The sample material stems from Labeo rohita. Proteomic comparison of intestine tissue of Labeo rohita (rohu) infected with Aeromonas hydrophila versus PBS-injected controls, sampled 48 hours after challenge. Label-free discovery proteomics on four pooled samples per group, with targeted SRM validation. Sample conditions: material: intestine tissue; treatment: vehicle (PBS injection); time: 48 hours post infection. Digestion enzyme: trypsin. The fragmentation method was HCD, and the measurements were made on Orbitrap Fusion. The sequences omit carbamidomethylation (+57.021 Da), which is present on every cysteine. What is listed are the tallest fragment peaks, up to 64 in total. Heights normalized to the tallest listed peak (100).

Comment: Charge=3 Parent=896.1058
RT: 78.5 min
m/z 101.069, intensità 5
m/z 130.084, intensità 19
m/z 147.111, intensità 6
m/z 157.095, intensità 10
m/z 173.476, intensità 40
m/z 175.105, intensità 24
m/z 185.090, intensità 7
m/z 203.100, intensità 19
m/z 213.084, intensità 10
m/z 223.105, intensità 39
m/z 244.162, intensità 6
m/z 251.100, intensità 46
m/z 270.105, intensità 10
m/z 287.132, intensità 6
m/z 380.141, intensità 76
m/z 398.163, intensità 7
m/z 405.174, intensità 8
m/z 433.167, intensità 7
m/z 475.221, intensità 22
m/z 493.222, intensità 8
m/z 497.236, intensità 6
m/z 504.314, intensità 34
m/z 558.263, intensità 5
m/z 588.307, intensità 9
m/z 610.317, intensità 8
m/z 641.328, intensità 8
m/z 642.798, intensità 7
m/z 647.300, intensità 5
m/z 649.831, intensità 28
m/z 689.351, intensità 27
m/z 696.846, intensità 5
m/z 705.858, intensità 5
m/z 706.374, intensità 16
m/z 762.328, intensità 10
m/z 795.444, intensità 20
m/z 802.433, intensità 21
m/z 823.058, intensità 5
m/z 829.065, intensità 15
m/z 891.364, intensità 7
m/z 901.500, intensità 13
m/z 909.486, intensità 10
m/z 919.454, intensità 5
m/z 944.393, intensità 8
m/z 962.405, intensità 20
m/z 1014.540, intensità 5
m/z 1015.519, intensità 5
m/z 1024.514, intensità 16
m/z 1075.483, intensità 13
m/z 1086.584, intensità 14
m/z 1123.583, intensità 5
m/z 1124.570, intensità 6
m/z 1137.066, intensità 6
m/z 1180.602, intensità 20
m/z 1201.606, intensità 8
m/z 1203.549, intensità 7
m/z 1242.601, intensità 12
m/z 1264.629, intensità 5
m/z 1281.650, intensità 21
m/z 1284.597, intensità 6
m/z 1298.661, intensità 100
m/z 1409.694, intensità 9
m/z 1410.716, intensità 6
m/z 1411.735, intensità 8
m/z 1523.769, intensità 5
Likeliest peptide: TTPN[+0.9840]GYTLDEAIQTGVDNPGHPFIK (confidence 90%)
Formula: C119H180N30O41 | Monoisotopic mass: 2685.2922 Da | Precursor mass error: +1.2 ppm | Share of listed intensity explained: 31% | Residues the ladder does not order: P3-L8, D9-I12, P19-H21, P22-I24
Fragment assignments:
* 101.069 = immonium Q
* 130.084 = y1-NH3+
* 147.111 = y1+
* 175.105 = a2+
* 185.090 = b2-H2O+
* 203.100 = b2+
* 270.105 = internal-PN[+0.9840]G
* 287.132 = internal-QTG
* 433.167 = internal-PN[+0.9840]GY
* 493.222 = internal-YTLD
* 504.314 = y4+
* 641.328 = y12++
* 647.300 = internal-PN[+0.9840]GYTL
* 696.846 = y13-NH3++
* 795.444 = y7+
* 909.486 = y8+
* 919.454 = y17++
* 1024.514 = y9+
* 1123.583 = y10+
* 1180.602 = y11+
* 1242.601 = y23++
* 1264.629 = y12-NH3+
* 1281.650 = y12+
* 1284.597 = y24-NH3++
* 1409.694 = y13+